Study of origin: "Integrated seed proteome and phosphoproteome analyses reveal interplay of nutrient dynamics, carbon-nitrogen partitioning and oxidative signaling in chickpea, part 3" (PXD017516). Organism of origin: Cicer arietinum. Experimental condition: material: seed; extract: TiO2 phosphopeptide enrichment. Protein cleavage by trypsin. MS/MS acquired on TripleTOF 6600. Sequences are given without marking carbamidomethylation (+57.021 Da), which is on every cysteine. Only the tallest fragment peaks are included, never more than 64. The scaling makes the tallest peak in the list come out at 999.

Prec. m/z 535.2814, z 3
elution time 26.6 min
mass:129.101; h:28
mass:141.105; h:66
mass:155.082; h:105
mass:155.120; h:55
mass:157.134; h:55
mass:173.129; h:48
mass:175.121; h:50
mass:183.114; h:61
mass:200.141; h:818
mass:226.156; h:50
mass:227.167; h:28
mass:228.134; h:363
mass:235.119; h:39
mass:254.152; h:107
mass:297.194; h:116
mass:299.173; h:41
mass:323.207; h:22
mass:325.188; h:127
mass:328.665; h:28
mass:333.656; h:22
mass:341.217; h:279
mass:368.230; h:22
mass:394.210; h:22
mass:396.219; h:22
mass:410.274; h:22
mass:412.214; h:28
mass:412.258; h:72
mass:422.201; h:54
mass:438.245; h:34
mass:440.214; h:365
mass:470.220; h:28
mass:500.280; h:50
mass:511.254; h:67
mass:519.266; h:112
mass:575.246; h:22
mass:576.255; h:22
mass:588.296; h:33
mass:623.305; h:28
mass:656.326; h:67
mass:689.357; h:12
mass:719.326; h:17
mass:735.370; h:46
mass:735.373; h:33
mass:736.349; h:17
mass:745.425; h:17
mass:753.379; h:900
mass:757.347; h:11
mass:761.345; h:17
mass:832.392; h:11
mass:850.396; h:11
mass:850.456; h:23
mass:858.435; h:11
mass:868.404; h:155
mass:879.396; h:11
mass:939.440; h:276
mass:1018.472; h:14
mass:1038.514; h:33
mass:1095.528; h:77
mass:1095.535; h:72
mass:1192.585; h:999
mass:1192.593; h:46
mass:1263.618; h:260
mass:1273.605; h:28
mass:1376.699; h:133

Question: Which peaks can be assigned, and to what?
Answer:
155.082  internal-PG
175.121  y1
200.141  a2
228.134  b2
235.119  internal-PH
323.207  b3-H2O
325.188  internal-APGV
328.665  y5^2+
341.217  b3
412.258  b4
440.214  internal-PGVAD
470.220  y8^2+
519.266  y4
623.305  y12-H2O^2+
656.326  y5
735.370  y6-H2O
736.349  y6-NH3
753.379  y6
850.396  y7-H2O
868.404  y7
939.440  y8
1038.514  y9
1095.535  y10
1192.585  y11
1263.618  y12
1376.699  y13

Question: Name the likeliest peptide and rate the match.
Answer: NILAPGVADPHGTWR
Match probability: 99%

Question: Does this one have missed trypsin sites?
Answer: Missed cleavages: none.

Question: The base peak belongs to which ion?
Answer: Ion: y11. m/z: 1192.585. Corresponds to the last 11 residues (PGVADPHGTWR), charge 1+.

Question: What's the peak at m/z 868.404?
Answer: The identity of the m/z 868.404 peak is y7: the last 7 residues (DPHGTWR), charge 1+.